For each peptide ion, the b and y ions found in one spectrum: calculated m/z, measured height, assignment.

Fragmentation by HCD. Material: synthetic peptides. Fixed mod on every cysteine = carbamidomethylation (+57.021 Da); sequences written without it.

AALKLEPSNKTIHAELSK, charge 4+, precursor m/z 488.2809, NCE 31
    143.081 = 23 [b2+]
    147.113 = 17 [y1+]
    234.145 = 13 [y2+]
    256.166 = 4 [b3+]
    313.697 = 3 [b6++]
    342.687 = 10 [y6++]
    347.229 = 9 [y3+]
    399.229 = 11 [y7++]
    442.245 = 46 [y12+++]
    449.753 = 5 [y8++]
    476.271 = 7 [y4+]
    497.345 = 9 [b5+]
    547.309 = 23 [y5+]
    565.653 = 32 [y15+++]
    570.822 = 12 [y10++]
    603.347 = 31 [y16+++]
    614.338 = 24 [y11++]
    626.387 = 27 [b6+]
    627.026 = 23 [y17+++]
    662.865 = 100 [y12++]
    684.367 = 17 [y6+]
    727.386 = 13 [y13++]
    783.928 = 28 [y14++]
    797.452 = 7 [y7+]
    847.975 = 6 [y15++]
    898.499 = 11 [y8+]

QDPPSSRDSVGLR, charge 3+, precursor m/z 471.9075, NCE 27
    175.119 = 2 [y1+]
    244.093 = 7 [b2+]
    345.224 = 2 [y3+]
    445.246 = 3 [y8++]
    488.762 = 10 [y9++]
    531.325 = 2 [y5+]
    537.289 = 56 [y10++]
    585.815 = 100 [y11++]
    643.328 = 2 [y12++]

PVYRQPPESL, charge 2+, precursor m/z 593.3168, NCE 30
    132.102 = 20 [y1+]
    197.128 = 58 [b2+]
    219.134 = 76 [y2+]
    322.679 = 16 [b5++]
    360.192 = 6 [b3+]
    371.206 = 36 [b6++]
    419.732 = 13 [b7++]
    445.229 = 25 [y4+]
    484.253 = 71 [b8++]
    516.293 = 27 [b4+]
    527.769 = 52 [b9++]
    542.282 = 74 [y5+]
    644.352 = 93 [b5+]
    741.404 = 22 [b6+]
    826.442 = 21 [y7+]
    967.500 = 66 [b8+]
    989.505 = 100 [y8+]
    1054.532 = 17 [b9+]
    1088.573 = 25 [y9+]

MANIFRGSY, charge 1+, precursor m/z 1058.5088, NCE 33
    182.081 = 3 [y1+]
    203.085 = 8 [b2+]
    317.128 = 100 [b3+]
    326.135 = 3 [y3+]
    430.212 = 38 [b4+]
    482.236 = 12 [y4+]
    577.280 = 12 [b5+]
    629.304 = 14 [y5+]
    733.381 = 55 [b6+]
    742.388 = 9 [y6+]
    790.403 = 8 [b7+]
    856.431 = 3 [y7+]
    877.435 = 11 [b8+]
    927.468 = 3 [y8+]

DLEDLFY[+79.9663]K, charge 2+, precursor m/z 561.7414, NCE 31
    147.113 = 14 [y1+]
    229.118 = 85 [b2+]
    325.651 = 5 [y4++]
    358.161 = 18 [b3+]
    390.142 = 84 [y2+]
    473.188 = 12 [b4+]
    537.211 = 100 [y3+]
    650.295 = 59 [y4+]
    765.322 = 98 [y5+]
    894.365 = 90 [y6+]

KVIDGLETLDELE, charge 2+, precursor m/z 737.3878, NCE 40
    148.060 = 100 [y1+]
    228.171 = 6 [b2+]
    261.145 = 62 [y2+]
    341.255 = 21 [b3+]
    428.742 = 3 [b8++]
    456.282 = 32 [b4+]
    513.303 = 9 [b5+]
    626.387 = 28 [b6+]
    755.430 = 32 [b7+]
    856.477 = 28 [b8+]
    969.562 = 11 [b9+]
    1084.589 = 29 [b10+]
    1213.631 = 8 [b11+]

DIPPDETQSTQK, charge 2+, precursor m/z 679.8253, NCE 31
    147.113 = 2 [y1+]
    229.118 = 2 [b2+]
    517.243 = 10 [y9++]
    565.770 = 100 [y10++]
    692.357 = 1 [y6+]
    821.400 = 2 [y7+]
    936.427 = 2 [y8+]
    1033.480 = 12 [y9+]
    1130.532 = 6 [y10+]

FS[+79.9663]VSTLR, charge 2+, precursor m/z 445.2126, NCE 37
    175.119 = 49 [y1+]
    288.203 = 11 [y2+]
    315.074 = 4 [b2+]
    389.251 = 19 [y3+]
    476.283 = 100 [y4+]
    575.351 = 39 [y5+]
    742.349 = 2 [y6+]

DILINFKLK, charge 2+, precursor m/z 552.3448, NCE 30
    147.113 = 4 [y1+]
    229.118 = 65 [b2+]
    260.197 = 5 [y2+]
    342.202 = 43 [b3+]
    381.747 = 2 [y6++]
    438.289 = 5 [y7++]
    455.286 = 5 [b4+]
    649.403 = 100 [y5+]
    762.487 = 70 [y6+]
    875.571 = 68 [y7+]

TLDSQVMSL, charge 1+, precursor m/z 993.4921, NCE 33
    215.139 = 77 [b2+]
    219.134 = 15 [y2+]
    330.166 = 100 [b3+]
    350.174 = 6 [y3+]
    417.198 = 36 [b4+]
    545.257 = 66 [b5+]
    644.325 = 51 [b6+]
    775.365 = 5 [b7+]

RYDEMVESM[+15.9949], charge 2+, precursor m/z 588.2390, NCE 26
    166.053 = 63 [y1+]
    253.085 = 100 [y2+]
    320.172 = 1 [b2+]
    382.128 = 15 [y3+]
    397.679 = 3 [b6++]
    435.199 = 5 [b3+]
    462.200 = 2 [b7++]
    481.196 = 5 [y4+]
    505.716 = 2 [b8++]
    564.241 = 9 [b4+]
    612.237 = 1 [y5+]
    695.282 = 28 [b5+]
    794.350 = 68 [b6+]
    923.393 = 86 [b7+]
    1010.425 = 30 [b8+]